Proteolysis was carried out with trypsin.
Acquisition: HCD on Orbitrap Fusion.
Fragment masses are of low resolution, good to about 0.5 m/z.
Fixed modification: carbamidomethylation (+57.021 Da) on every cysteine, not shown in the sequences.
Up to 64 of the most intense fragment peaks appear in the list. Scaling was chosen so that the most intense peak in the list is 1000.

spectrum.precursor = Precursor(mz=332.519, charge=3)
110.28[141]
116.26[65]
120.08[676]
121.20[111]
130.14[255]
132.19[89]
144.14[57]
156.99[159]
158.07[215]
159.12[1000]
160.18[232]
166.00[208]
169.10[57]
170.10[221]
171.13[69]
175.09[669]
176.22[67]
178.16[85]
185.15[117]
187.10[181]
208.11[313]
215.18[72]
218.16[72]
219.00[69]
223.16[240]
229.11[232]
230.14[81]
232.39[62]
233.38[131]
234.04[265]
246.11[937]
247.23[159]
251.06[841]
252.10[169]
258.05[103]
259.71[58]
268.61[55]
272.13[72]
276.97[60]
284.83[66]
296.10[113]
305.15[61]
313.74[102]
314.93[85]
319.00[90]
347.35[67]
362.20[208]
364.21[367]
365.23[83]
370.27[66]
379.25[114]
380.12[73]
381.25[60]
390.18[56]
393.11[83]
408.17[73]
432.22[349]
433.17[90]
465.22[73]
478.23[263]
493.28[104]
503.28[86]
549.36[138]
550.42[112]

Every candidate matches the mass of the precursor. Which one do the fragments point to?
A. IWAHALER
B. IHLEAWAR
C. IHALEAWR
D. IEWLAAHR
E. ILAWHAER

B, which is IHLEAWAR. Matched fragment ions of the b and y series: 1 for A, 7 for B, 4 for C, 2 for D and 1 for E.

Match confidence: 99%
Interpreted peaks:
- y1-NH3, 158.07
- imm. W, 159.12
- y1, 175.09
- a2, 223.16
- y2-NH3, 229.11
- y2, 246.11
- b2, 251.06
- b3, 364.21
- b3 iso1, 365.23
- y3, 432.22
- y3 iso1, 433.17
- b4, 493.28
- y4, 503.28